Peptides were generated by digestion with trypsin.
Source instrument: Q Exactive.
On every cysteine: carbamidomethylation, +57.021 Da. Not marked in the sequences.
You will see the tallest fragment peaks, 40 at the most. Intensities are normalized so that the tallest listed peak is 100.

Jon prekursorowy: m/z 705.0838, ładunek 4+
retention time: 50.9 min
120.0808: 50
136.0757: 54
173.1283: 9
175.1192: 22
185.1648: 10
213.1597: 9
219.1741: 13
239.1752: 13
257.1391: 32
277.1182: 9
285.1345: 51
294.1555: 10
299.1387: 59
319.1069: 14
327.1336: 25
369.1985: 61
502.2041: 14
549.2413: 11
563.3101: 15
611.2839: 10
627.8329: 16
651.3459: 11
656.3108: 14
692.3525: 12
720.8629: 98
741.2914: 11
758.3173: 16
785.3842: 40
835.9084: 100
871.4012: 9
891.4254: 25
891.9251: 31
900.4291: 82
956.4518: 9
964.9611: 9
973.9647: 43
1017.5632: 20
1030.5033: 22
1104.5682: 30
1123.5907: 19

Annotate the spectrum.
120.0808: immonium F; 136.0757: immonium Y; 175.1192: y1+; 277.1182: internal FE; 299.1387: a2+; 319.1069: internal NGM[Oxidation]; 327.1336: b2+; 369.1985: y3+; 563.3101: y10++; 611.2839: b5+; 627.8329: y11++; 656.3108: y6+; 692.3525: y12++; 720.8629: y13++; 741.2914: b6-NH3+; 758.3173: b6+; 785.3842: y14++; 835.9084: y15++; 871.4012: b7+; 891.4254: y16-H2O++; 891.9251: y16-H2O++ isotope; 900.4291: y16++; 964.9611: y17-H2O++; 973.9647: y17++; 1030.5033: y18++

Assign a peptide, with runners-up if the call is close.
YYLNGM[Oxidation]LFETEGEELRTVATDGHR (0.99)

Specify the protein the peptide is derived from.
Beta sliding clamp (dnaN, P0A990), residues 153 to 176.

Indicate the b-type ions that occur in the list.
b2, b5, b6 and b7.

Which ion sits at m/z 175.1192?
Assignment for m/z 175.1192: y1+, i.e. the last residue (R), charge 1+.